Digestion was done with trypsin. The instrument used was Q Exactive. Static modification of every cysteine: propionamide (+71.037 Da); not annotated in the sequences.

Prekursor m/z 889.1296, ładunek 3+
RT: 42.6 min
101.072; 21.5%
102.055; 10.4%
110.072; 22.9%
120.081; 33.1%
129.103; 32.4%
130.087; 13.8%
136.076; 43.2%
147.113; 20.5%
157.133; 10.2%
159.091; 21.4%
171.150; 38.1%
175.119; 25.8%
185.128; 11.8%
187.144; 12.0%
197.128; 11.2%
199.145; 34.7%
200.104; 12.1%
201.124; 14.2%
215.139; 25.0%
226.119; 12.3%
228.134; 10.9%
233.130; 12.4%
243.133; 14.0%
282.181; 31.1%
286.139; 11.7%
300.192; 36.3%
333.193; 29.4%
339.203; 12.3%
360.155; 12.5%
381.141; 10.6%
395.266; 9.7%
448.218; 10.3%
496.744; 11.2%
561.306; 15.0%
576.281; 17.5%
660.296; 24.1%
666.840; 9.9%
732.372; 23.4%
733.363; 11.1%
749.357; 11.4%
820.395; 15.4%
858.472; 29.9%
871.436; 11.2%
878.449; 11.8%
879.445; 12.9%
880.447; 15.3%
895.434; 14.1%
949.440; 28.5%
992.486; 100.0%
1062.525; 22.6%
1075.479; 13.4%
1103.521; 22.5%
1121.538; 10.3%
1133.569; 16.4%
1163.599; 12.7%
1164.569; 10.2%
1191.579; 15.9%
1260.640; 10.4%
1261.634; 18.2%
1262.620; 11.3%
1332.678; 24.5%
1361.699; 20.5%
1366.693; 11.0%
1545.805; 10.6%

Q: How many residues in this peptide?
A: Residues: 24.

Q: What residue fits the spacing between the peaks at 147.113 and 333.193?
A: For a gap of 186.080, the match is tryptophan (W), with residue mass 186.079.

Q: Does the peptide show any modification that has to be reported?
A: Modifications to report: none.

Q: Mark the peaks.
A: 147.11 -> y1; 333.19 -> y2; 448.22 -> y3; 576.28 -> y4; 732.37 -> y6; 895.43 -> y7; 992.49 -> y8; 496.74 -> y8++; 1191.58 -> y10; 199.15 -> b2; 300.19 -> b3; 1361.70 -> b13; 1545.81 -> b15; 129.10 -> y1-H2O; 130.09 -> y1-NH3; 1103.52 -> y9-NH3; 949.44 -> y17-NH3++; 282.18 -> b3-H2O; 395.27 -> b4-H2O; 171.15 -> a2; 157.13 -> int LA-CO; 185.13 -> int LA; 187.14 -> int TL-CO; 197.13 -> int TL-H2O; 200.10 -> int AQ; 201.12 -> int VT; 215.14 -> int TL; 226.12 -> int QP; 228.13 -> int VQ; 243.13 -> int EL; 339.20 -> int PIQ; 660.30 -> int PYGVQD; 101.07 -> immonium Q; 102.06 -> immonium E; 110.07 -> immonium H; 136.08 -> immonium Y; 159.09 -> immonium W

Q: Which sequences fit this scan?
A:
1) VVTLPIQHDSAAELAQPYGVQDWK | secure